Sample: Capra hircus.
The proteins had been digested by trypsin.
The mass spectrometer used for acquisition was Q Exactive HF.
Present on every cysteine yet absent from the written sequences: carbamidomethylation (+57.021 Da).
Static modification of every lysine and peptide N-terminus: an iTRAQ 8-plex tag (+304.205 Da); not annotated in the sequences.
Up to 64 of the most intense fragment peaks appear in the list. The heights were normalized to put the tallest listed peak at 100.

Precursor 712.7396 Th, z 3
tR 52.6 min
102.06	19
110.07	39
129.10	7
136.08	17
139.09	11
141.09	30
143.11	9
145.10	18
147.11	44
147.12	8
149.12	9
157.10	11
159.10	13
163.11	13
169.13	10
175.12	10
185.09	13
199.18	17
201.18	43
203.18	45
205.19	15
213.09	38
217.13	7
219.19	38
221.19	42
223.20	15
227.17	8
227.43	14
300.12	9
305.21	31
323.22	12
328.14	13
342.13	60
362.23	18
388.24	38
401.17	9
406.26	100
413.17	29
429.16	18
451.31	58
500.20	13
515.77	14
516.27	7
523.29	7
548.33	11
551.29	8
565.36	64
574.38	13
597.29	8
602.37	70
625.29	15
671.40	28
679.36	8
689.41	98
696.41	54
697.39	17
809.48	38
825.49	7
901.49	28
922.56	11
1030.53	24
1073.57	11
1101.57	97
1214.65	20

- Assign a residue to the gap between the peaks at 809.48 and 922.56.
  They sit 113.08 apart, and that matches leucine or isoleucine (L/I) (residue mass 113.08).

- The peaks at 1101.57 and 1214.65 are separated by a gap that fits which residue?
  Difference 113.08, in line with leucine or isoleucine (L/I) (residue mass 113.08).

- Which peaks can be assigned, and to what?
  y1 451.31
y2 565.36
y4 809.48
y5 922.56
b1 406.26
b3 602.37
b4 689.41
b6 901.49
b7 1030.53
b8 1101.57
b9 1214.65
y2-NH3 548.33
b4-H2O 671.40
a3 574.38
a8 1073.57
SP-CO internal 157.10
SP internal 185.09
LL-CO internal 199.18
PD internal 213.09
LL internal 227.17
SPD internal 300.12
PDE internal 342.13
PDEA internal 413.17
SPDE internal 429.16
imm(E) 102.06
intact tag 305.21

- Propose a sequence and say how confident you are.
  1) TPVSPDEALLLMNK (firm, 99%)

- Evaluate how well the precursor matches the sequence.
  A theoretical m/z of 712.7447 puts the error at -7.1 ppm.

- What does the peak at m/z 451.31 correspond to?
  At m/z 451.31 the ion is y1, which denotes the last residue (K), charge 1+.

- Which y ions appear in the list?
  y1, y2, y4 and y5.